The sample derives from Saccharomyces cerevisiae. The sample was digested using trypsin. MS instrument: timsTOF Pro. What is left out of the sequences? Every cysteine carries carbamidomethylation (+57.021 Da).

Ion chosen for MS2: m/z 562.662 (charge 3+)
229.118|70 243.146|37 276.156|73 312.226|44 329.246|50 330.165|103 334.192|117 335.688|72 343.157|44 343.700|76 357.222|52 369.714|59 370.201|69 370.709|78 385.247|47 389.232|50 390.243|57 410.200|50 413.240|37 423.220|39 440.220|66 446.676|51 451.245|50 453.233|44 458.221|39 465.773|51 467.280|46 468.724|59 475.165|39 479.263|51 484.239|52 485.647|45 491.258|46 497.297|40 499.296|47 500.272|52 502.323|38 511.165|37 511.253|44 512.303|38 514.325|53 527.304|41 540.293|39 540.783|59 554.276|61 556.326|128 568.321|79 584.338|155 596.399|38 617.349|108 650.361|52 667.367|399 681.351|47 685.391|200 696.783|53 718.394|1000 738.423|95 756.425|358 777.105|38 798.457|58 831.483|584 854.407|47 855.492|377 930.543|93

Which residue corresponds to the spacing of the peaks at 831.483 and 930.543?
Subtraction gives 99.060, which matches the residue mass of valine (V) (99.068).

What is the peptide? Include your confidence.
KVENLTAVITDLLEK
Probability: 0.99

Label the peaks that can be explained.
y6 (718.394), y7 (831.483), b6-H2O (667.367), b8 (855.492), b7 (756.425), b6 (685.391), b5 (584.338), b6-H2O^2 (334.192), y5 (617.349), internal-ITD (330.165), b7-H2O (738.423), y8 (930.543), y2 (276.156), internal-VE (229.118), b7-NH3^2 (370.201), b7-H2O^2 (369.714), y8^2 (465.773), y3 (389.232), internal-LTAV (385.247), internal-VEN (343.157), internal-ENLT (458.221), y4 (502.323)

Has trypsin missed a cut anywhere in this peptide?
1 altogether: after K1.

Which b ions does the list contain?
b5, b6, b7 and b8.

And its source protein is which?
Calcium channel YVC1 (YVC1, Q12324), residues 653 to 667.

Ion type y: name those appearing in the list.
y2, y3, y4, y5, y6, y7 and y8.